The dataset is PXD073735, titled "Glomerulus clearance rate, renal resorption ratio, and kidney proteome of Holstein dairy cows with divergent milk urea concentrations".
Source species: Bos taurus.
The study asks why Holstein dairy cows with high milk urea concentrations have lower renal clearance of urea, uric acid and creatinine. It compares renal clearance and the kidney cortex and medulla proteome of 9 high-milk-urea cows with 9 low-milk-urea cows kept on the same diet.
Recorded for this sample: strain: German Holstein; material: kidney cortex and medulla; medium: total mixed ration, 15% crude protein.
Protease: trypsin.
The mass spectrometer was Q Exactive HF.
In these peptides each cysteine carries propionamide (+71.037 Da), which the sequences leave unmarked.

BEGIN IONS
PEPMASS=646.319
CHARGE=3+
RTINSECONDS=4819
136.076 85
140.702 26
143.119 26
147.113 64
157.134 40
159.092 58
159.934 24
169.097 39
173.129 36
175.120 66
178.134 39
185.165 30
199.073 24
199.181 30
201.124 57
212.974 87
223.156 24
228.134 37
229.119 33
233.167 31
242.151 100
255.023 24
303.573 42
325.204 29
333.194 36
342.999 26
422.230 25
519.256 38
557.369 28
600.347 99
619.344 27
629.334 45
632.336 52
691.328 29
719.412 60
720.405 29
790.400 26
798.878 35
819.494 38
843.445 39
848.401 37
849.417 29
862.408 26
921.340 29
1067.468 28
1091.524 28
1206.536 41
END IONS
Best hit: LQVFDKDTGDWLGEWK
Confidence in the match: high
Explained intensity: 26%
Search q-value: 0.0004
From protein: NHL repeat-containing protein 3 (NHLRC3, A0A3Q1LRT0)
Protein positions: 239-254
Protein's organism: Bos taurus
Order not shown by the fragments: L1-Q2, F4-K6, T8-W11, G13-E14
Peak labels: 147.113 y1, 159.092 immonium W, 242.151 b2, 333.194 y2, 519.256 y4, 632.336 y5, 798.878 y13++, 848.401 y14++, 1091.524 y9, 1206.536 y10